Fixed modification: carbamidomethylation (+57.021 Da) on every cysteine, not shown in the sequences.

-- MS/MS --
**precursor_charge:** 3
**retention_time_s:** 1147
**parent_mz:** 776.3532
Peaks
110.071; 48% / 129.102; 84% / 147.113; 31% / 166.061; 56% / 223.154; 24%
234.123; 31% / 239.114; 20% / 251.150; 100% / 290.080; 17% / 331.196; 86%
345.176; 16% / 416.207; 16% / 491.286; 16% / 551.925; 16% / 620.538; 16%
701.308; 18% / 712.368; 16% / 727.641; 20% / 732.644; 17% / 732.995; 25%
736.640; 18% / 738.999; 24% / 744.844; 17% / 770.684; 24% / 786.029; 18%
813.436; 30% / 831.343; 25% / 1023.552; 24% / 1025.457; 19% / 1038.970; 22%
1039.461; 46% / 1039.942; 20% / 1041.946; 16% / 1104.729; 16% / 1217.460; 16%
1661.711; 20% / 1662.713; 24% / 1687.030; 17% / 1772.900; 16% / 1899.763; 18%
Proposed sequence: IHTGEKPYECSDCGKSFPSK
Probability correct: 0.90
Calculated mass: 2326.0358 Da; Precursor mass error: +0.8 ppm; Order not fixed by the main ion series: I1-H2, T3-K6, P7-S11, D12-F17, P18-S19
Fragment annotation: y1 +K (147.113), y3 +PS (331.196), y9 (1025.457), y14 (1661.711), y14++ (831.343), y18++ (1038.970), b2 +IH (251.150), y1-H2O (129.102), a2 (223.154), precursor-NH3+++ (770.684), imm(H) (110.071), y14 M+1 (1662.713)

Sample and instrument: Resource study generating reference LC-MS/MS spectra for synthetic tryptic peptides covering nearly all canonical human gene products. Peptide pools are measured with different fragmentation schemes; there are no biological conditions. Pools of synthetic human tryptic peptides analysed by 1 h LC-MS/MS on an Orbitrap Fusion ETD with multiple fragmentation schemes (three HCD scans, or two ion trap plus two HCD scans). Fragmentation used: HCD. These are synthetic peptides, not a digest.